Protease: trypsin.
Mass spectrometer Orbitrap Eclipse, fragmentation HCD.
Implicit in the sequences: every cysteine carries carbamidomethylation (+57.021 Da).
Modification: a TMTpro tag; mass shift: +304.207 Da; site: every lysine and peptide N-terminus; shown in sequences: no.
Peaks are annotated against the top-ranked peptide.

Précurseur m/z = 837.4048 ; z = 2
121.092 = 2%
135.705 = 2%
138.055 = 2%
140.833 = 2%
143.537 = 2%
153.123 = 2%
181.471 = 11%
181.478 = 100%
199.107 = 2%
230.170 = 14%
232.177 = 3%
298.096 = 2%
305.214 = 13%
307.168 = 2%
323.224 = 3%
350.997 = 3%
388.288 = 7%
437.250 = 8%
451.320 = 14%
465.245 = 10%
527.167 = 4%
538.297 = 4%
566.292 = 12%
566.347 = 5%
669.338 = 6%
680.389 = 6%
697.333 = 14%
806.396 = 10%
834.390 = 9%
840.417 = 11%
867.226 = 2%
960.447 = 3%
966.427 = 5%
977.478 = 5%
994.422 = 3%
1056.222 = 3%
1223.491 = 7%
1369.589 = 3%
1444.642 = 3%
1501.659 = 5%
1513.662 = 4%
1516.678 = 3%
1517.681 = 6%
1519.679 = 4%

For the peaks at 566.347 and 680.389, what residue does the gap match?
For a gap of 114.042, the match is asparagine (N), with residue mass 114.043.

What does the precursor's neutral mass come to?
From (m/z − 1.00728) × 2 we get 1672.795 Da.

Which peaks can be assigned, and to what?
697.333: b3+, 451.320: y1+, 305.214: whole tag, 566.292: b2+, 840.417: y4+, 806.396: a4+, 465.245: b1+, 834.390: b4+, 437.250: a1+, 1223.491: b7+, 669.338: a3+, 680.389: y3+, 977.478: y5+, 566.347: y2+, 966.427: a5+, 538.297: a2+, 527.167: HCND internal, 960.447: y5-NH3+, 994.422: b5+

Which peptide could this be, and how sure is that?
#1 CTMHCNDK 99%

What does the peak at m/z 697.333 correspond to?
The peak at m/z 697.333 belongs to b3+, i.e. the first 3 residues (CTM), charge 1+.

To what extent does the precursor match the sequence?
Theoretical m/z = 837.4063, thus error = -1.8 ppm.

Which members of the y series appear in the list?
y1, y2, y3, y4 and y5.